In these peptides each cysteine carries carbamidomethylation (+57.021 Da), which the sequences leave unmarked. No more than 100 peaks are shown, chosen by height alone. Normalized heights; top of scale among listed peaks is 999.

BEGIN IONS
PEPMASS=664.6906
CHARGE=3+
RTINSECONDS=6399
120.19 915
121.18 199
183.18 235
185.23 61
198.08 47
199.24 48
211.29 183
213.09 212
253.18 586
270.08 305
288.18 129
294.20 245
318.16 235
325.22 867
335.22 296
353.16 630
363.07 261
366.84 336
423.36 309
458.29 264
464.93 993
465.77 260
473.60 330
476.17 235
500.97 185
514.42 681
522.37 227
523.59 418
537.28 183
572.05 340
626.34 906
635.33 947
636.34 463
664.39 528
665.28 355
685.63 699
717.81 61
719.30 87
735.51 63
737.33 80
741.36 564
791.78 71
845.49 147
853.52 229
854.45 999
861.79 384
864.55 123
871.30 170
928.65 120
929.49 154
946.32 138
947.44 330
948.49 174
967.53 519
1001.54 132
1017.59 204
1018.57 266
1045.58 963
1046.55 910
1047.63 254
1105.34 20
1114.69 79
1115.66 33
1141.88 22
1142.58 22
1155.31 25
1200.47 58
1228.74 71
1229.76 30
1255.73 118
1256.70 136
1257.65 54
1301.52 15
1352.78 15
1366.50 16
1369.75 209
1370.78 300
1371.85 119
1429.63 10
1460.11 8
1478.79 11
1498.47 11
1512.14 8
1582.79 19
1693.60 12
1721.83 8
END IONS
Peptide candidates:
  RDIHLPITVPINPDGTFS (prob. 99%)
Formula: C90H142N24O27
Backbone bonds with an ion: 10 of 17
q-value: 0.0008
From protein: Vitellogenin 5 precursor (vtg5, A0A8M1N6R0)
Residues: 1325-1342
Organism: Danio rerio
Observed mass: 1991.050 Da
Order not fixed by the main ion series: R1-H4, T8-V9, P13-D14, G15-T16, F17-S18
Identified fragments: b9 1045.58, b5 635.33, imm. F 120.19, b12^2 685.63, b9-H2O^2 514.42, y2 253.18, b5 iso1 636.34, b9^2 523.59, b10^2 572.05, b6^2 366.84, y9 947.44, b7^2 423.36, b5^2 318.16, b4 522.37, b12 1369.75, y9 iso1 948.49, b8-NH3 929.49, b7 845.49, b11 1255.73, y7-H2O 719.30, y7 737.33, a10 1114.69, b14^2 791.78, b10 1142.58

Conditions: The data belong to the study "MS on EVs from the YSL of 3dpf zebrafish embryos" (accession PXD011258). Species of origin: Danio rerio. Recorded for this sample: material: extracellular vesicles. Enzymatic digestion was performed using trypsin. Mass spectrometer LTQ Orbitrap, fragmentation HCD. Fragments were measured at unit resolution, so match them within 0.5 m/z.